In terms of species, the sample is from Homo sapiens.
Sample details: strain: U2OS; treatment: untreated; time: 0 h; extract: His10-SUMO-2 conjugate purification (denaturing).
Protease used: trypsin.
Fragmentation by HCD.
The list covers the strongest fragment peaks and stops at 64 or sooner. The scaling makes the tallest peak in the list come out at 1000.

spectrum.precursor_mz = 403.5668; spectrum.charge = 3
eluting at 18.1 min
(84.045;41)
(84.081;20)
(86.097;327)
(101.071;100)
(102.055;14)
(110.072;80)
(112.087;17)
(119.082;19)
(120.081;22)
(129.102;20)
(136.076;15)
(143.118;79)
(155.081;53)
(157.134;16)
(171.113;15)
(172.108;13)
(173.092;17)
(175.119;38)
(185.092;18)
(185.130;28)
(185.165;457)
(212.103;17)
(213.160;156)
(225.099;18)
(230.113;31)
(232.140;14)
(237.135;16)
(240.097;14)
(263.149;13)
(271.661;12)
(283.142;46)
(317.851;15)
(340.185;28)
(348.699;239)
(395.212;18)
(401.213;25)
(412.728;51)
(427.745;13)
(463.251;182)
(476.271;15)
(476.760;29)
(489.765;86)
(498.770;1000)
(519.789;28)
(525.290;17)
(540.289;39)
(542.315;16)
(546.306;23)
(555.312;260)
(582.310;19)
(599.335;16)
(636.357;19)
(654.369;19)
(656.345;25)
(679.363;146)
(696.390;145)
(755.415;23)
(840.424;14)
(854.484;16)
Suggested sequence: VLATQPGPGRGR
Confidence: 0.99
Other candidates: none
PTMs: none | Molecular formula: C51H89N19O15 | Precursor error: +0.0 ppm | Bonds covered: 9 of 11 | From protein: RRP12-like protein (RRP12, Q5JTH9) | Location: 1129-1140 | Organism: Homo sapiens | Observed mass: 1207.679 Da
Peak annotations: 84.05 imm(Q-NH3); 86.10 imm(L/I); 101.07 imm(Q); 112.09 imm(R-NH3); 155.08 int PG; 157.13 int LA-CO; 173.09 int AT; 175.12 y1+; 185.13 int LA; 185.17 a2+; 212.10 int GPG; 213.16 b2+; 230.11 int TQ; 232.14 y2+; 263.15 y5-NH3++; 271.66 y5++; 283.14 int QPG; 340.19 y7-NH3++; 348.70 y7++; 412.73 y8++; 463.25 y9++; 489.77 y10-H2O++; 498.77 y10++; 525.29 y5-NH3+; 542.32 y5+; 546.31 y11-H2O++; 555.31 y11++; 582.31 y6-NH3+; 599.34 y6+; 679.36 y7-NH3+; 696.39 y7+